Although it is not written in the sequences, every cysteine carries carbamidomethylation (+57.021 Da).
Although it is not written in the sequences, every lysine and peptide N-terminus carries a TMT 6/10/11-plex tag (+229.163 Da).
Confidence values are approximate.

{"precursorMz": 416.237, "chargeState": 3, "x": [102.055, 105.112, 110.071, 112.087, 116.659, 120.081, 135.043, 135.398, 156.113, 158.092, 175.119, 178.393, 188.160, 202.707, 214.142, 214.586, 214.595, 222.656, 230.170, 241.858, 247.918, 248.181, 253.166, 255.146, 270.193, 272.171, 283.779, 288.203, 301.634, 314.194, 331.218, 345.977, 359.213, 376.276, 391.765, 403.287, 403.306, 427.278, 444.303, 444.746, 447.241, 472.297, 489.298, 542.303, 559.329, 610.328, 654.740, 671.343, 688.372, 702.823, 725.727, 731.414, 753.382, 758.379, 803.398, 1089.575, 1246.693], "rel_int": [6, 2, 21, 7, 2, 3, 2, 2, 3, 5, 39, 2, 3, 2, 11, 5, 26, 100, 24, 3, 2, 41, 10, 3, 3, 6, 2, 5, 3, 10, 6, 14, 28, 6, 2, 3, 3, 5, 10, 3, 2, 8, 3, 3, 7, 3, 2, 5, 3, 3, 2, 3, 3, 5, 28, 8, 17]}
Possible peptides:
1) ELSEDIRR - confident, 99%
Modifications: only the fixed ones
Monoisotopic mass: 1245.6880 Da
Matched intensity: 62%
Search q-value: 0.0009
Organism: Homo sapiens
Observed mass: 1245.689 Da
Residues whose order the peaks leave open: none
Marked peaks: 222.66 y3++, 175.12 y1+, 803.40 b5+, 359.21 b1+, 230.17 whole tag, 1246.69 p+, 214.14 y3-NH3++, 314.19 y2-NH3+, 444.30 y3+, 472.30 b2+, 559.33 b3+, 112.09 Imm-R-NH3, 102.06 Imm-E, 331.22 y2+, 758.38 y6-NH3+, 158.09 y1-NH3+, 427.28 y3-NH3+, 671.34 y5-NH3+, 542.30 y4-NH3+, 688.37 b4+, 444.75 y7++, 270.19 internal IR

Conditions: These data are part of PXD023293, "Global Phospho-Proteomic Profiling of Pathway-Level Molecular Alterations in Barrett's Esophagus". The sample was taken from Homo sapiens. Sample details: material: esophageal biopsy; multiplexed: Barrett's esophagus, paired adjacent normal and non-Barrett's control biopsies. Protein cleavage by trypsin. MS/MS acquired on Q Exactive HF-X. Multiply charged fragments may be listed at their singly charged m/z, since the data were charge-deconvoluted.